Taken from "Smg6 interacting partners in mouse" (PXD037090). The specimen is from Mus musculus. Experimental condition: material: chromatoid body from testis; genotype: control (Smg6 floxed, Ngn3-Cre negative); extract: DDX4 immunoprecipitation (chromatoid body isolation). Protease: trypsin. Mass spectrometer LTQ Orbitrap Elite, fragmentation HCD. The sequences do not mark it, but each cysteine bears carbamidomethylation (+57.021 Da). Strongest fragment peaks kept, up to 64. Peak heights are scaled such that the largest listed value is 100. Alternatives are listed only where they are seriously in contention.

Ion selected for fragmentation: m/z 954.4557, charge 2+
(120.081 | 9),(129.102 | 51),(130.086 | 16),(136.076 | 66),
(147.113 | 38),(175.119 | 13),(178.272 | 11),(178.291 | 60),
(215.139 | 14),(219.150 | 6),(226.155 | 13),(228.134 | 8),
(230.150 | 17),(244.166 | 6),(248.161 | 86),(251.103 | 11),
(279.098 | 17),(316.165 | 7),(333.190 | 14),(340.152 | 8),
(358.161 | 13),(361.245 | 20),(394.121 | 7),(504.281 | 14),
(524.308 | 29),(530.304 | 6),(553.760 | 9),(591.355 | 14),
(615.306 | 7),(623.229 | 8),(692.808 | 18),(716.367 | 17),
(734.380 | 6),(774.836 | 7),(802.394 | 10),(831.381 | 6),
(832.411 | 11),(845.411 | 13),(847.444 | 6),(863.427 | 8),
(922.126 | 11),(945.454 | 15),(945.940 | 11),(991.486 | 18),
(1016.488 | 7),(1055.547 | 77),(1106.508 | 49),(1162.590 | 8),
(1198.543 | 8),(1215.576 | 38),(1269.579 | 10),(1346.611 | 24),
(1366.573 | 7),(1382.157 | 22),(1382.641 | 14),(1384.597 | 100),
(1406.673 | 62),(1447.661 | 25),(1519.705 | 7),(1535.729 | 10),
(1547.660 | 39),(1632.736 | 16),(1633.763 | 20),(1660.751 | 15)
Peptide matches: {"ITERDFTQDYDYITK": "very high, 99%"}
Monoisotopic mass: 1906.8949 Da
Precursor mass error: +1.0 ppm
Bonds covered: 10 of 14
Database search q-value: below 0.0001
Taxon: Mus musculus
Neutral mass: 1906.897 Da
Labelled peaks:
(120.081 | 9) imm F,(129.102 | 51) y(1)-H2O+,(130.086 | 16) y(1)-NH3+,(136.076 | 66) imm Y,
(147.113 | 38) y(1)+,(175.119 | 13) unassigned,(178.272 | 11) unassigned,(178.291 | 60) unassigned,
(215.139 | 14) b(2)+,(219.150 | 6) unassigned,(226.155 | 13) unassigned,(228.134 | 8) unassigned,
(230.150 | 17) y(2)-H2O+,(244.166 | 6) unassigned,(248.161 | 86) y(2)+,(251.103 | 11) internal DY-CO,
(279.098 | 17) internal DY,(316.165 | 7) unassigned,(333.190 | 14) unassigned,(340.152 | 8) unassigned,
(358.161 | 13) unassigned,(361.245 | 20) y(3)+,(394.121 | 7) unassigned,(504.281 | 14) unassigned,
(524.308 | 29) y(4)+,(530.304 | 6) unassigned,(553.760 | 9) b(9)++,(591.355 | 14) unassigned,
(615.306 | 7) b(5)+,(623.229 | 8) unassigned,(692.808 | 18) b(11)++,(716.367 | 17) unassigned,
(734.380 | 6) unassigned,(774.836 | 7) unassigned,(802.394 | 10) y(6)+,(831.381 | 6) unassigned,
(832.411 | 11) unassigned,(845.411 | 13) b(7)-H2O+,(847.444 | 6) unassigned,(863.427 | 8) b(7)+,
(922.126 | 11) unassigned,(945.454 | 15) parent-H2O++,(945.940 | 11) parent-NH3++,(991.486 | 18) b(8)+,
(1016.488 | 7) unassigned,(1055.547 | 77) unassigned,(1106.508 | 49) b(9)+,(1162.590 | 8) unassigned,
(1198.543 | 8) unassigned,(1215.576 | 38) unassigned,(1269.579 | 10) b(10)+,(1346.611 | 24) unassigned,
(1366.573 | 7) unassigned,(1382.157 | 22) unassigned,(1382.641 | 14) unassigned,(1384.597 | 100) b(11)+,
(1406.673 | 62) unassigned,(1447.661 | 25) unassigned,(1519.705 | 7) unassigned,(1535.729 | 10) unassigned,
(1547.660 | 39) b(12)+,(1632.736 | 16) unassigned,(1633.763 | 20) unassigned,(1660.751 | 15) b(13)+